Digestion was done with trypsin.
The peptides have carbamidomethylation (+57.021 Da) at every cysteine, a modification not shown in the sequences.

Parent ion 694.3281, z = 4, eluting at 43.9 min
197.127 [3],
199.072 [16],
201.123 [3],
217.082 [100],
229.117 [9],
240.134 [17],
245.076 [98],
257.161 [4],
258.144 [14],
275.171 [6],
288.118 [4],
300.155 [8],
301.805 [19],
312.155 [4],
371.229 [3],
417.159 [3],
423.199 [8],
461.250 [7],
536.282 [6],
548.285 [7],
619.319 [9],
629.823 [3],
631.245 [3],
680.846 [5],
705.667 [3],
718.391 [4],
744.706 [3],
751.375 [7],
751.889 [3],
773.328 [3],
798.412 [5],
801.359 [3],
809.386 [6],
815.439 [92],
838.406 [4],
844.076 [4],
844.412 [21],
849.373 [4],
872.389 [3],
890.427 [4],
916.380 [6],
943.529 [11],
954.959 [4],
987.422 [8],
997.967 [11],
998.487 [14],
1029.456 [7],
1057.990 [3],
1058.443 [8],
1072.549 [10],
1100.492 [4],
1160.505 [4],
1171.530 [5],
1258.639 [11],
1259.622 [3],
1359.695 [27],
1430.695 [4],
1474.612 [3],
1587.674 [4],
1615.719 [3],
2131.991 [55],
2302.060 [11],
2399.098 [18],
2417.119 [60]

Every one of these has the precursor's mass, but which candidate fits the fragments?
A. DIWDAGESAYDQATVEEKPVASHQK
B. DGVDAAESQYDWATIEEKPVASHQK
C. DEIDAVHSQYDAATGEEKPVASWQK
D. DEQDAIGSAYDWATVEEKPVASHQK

Answer: C, DEIDAVHSQYDAATGEEKPVASWQK. Matches among the b and y ions: 2 for A, 1 for B, 18 for C and 3 for D.

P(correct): 99%
Fragment ions:
- internal PV, 197.127
- internal ID-CO, 201.123
- a2, 217.082
- internal ID, 229.117
- b2, 245.076
- y2-H2O, 257.161
- y2-NH3, 258.144
- y2, 275.171
- internal TGE, 288.118
- internal IDA, 300.155
- internal TGEE, 417.159
- internal DAVH, 423.199
- y3, 461.250
- y4, 548.285
- y5, 619.319
- y11(2+), 629.823
- y6, 718.391
- y14(2+), 751.375
- y7-NH3, 798.412
- y7, 815.439
- y23(3+), 844.076
- b8-H2O, 849.373
- y16(2+), 890.427
- b17(2+), 916.380
- y8, 943.529
- y18(2+), 997.967
- y19-NH3(2+), 1057.990
- y11, 1258.639
- y12, 1359.695
- y19, 2131.991
- y22-H2O, 2399.098
- y22, 2417.119